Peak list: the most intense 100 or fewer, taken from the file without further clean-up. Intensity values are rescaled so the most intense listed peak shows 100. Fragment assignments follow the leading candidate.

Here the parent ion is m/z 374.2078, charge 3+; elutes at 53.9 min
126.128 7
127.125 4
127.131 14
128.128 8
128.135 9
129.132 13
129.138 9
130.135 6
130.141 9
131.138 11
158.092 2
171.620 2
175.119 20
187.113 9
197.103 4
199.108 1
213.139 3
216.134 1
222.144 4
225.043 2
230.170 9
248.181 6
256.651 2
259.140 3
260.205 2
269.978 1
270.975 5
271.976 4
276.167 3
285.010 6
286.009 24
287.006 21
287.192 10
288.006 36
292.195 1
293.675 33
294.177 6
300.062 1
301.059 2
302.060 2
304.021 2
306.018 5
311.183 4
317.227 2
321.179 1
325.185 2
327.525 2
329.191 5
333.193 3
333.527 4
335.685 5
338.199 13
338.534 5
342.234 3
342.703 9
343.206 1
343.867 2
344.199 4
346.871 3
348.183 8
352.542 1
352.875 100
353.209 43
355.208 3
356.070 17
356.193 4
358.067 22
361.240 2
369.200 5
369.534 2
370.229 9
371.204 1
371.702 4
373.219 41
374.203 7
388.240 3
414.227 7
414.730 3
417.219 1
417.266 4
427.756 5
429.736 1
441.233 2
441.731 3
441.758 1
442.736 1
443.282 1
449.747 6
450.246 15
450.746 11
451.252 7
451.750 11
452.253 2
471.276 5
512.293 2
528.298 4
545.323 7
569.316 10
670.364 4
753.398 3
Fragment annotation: y1+ (175.119); y2+ (276.167); y3++ (187.113); y5++ (293.675); y6++ (344.199); b1+ (287.192); y1-NH3+ (158.092); y2-NH3+ (259.140); y3-H2O+ (355.208); y3-NH3+ (356.193); y4-NH3+ (512.293); y4-NH3++ (256.651); y5-NH3+ (569.316); y6-NH3+ (670.364); y6-NH3++ (335.685); b2-CH4SO+ (370.229); b3-CH4SO+ (471.276); b4-CH4SO+ (528.298); b6-H2O++ (414.227); precursor-CH4SO+++ (352.875); internal-GRP (311.183); cleaved tag (230.170); reporter ion (126.128); reporter ion (127.125); reporter ion (127.131); reporter ion (128.128); reporter ion (128.135); reporter ion (129.132); reporter ion (129.138); reporter ion (130.135); reporter ion (130.141); reporter ion (131.138); y5++ isotope (294.177); precursor-CH4SO+++ isotope (353.209); b6-H2O++ isotope (414.730)
Peptide: (tmt)-GM(ox)TGRPTR
Chance of being right: 99%
Also possible: none in contention
Mods: a TMT 6/10/11-plex tag on the N-terminus and oxidation on M2 | Chemical formula: C42[13C]4H82N15[15N]O14S | Precursor error: -0.5 ppm | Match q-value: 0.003 | Organism: Homo sapiens | Precursor neutral mass: 1119.602 Da | Stretches of unproven order: G4-R5

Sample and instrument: Sample species: Homo sapiens. enzyme=trypsin. Acquisition details: instrument Q Exactive, fragmentation HCD.